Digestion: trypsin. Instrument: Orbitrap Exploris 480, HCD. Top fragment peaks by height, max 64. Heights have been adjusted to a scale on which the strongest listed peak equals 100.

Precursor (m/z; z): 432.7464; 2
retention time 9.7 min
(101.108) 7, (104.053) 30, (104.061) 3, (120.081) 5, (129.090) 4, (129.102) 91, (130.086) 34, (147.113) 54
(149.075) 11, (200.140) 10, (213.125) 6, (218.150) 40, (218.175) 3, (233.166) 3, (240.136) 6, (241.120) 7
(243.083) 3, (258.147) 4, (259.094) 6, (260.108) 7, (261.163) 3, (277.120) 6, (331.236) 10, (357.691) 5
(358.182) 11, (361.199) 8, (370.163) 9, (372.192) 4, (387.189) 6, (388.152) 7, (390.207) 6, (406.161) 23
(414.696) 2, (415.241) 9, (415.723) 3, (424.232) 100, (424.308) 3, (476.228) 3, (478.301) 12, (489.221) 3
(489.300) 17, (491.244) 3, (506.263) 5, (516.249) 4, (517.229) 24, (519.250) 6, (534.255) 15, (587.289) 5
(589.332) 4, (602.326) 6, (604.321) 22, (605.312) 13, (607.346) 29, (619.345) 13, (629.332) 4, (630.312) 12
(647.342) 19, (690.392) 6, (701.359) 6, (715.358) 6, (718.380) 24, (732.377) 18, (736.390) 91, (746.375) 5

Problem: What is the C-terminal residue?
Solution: Lysine (K)

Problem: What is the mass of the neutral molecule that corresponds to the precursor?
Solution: Computed: 863.478 Da. Method: (m/z − 1.00728) × 2.

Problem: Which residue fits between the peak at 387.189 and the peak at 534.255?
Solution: gap=147.066; residue=phenylalanine (F); residue mass=147.068

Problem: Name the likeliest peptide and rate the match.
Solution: KEEFIAK (99%)

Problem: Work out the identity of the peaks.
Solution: 101.108: a1, 120.081: F immonium, 129.102: y1-18, 130.086: y1-17, 147.113: y1, 200.140: y2-18, 218.150: y2, 233.166: FI-28 internal, 240.136: b2-18, 241.120: b2-17, 258.147: b2, 259.094: EE internal, 261.163: FI internal, 277.120: EF internal, 331.236: y3, 370.163: b3-17, 387.189: b3, 388.152: EEF-18 internal, 406.161: EEF internal, 424.232: precursor-17(2+), 478.301: y4, 506.263: a4, 516.249: b4-18, 517.229: b4-17, 519.250: EEFI internal, 534.255: b4, 589.332: y5-18, 607.346: y5, 619.345: a5, 629.332: b5-18, 630.312: b5-17, 647.342: b5, 701.359: b6-17, 718.380: b6, 736.390: y6

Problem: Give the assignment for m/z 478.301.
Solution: The ion y4 accounts for m/z 478.301: the last 4 residues (FIAK), charge 1+.

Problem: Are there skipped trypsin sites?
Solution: n = 1; after K1.

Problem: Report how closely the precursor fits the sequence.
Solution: Since the calculated m/z is 432.7449, the error works out to +3.4 ppm.